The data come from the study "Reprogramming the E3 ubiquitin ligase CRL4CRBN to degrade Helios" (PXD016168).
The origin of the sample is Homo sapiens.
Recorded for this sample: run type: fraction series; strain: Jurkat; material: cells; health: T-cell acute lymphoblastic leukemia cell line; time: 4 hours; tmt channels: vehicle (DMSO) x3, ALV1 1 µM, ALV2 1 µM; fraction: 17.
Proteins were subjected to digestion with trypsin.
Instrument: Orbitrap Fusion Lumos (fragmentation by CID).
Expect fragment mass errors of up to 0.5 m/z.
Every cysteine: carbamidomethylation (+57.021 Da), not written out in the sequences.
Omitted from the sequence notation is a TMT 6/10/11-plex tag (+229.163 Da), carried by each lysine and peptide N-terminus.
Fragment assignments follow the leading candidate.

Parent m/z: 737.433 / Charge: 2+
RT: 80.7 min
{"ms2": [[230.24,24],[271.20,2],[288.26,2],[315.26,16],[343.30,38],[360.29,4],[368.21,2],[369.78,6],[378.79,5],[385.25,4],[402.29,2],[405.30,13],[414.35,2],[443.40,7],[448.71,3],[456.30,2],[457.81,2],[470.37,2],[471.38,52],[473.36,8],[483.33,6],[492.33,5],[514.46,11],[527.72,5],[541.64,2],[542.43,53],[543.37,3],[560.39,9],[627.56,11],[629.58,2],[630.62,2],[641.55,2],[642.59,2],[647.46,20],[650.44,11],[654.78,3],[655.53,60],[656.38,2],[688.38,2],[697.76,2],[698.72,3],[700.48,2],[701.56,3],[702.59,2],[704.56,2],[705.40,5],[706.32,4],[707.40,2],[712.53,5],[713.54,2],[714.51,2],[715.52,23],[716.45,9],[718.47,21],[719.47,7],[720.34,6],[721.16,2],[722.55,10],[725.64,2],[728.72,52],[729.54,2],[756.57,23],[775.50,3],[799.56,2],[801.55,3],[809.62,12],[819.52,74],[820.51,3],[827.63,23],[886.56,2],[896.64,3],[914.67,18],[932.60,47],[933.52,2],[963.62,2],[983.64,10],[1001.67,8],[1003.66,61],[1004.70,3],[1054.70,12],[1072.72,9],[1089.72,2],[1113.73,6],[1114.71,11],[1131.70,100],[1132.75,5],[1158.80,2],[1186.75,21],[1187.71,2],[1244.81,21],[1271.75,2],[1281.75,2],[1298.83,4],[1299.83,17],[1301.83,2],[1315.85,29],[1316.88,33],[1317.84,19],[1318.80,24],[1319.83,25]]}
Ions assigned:
288.26	y2+
402.29	y3+
473.36	y4+
560.39	y5+
647.46	y6+
718.47	y7+
819.52	y8+
932.60	y9+
1003.66	y10+
1131.70	y11+
343.30	b1+
471.38	b2+
542.43	b3+
655.53	b4+
756.57	b5+
827.63	b6+
914.67	b7+
1001.67	b8+
1072.72	b9+
1186.75	b10+
1299.83	b11+
385.25	y3-NH3+
700.48	y7-H2O+
801.55	y8-H2O+
1113.73	y11-H2O+
1114.71	y11-NH3+
809.62	b6-H2O+
896.64	b7-H2O+
983.64	b8-H2O+
1054.70	b9-H2O+
443.40	a2+
514.46	a3+
627.56	a4+
1158.80	a10+
315.26	a1+ or y6-H2O++
728.72	precursor-H2O++
656.38	b4+ 13C
719.47	y7+ 13C
820.51	y8+ 13C
933.52	y9+ 13C
1004.70	y10+ 13C
1132.75	y11+ 13C
1187.71	b10+ 13C
Candidate: LQAITASSANLR
Estimated confidence: 0.99
Could also be: -
Modified residues: only the fixed ones; Calculated monoisotopic mass: 1472.8514 Da; Matched intensity: 70%; Backbone bonds with an ion: 11 of 11; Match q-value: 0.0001; From protein: Lysine-specific demethylase 2A (KDM2A, Q9Y2K7); Organism: Homo sapiens; Observed mass: 1472.851 Da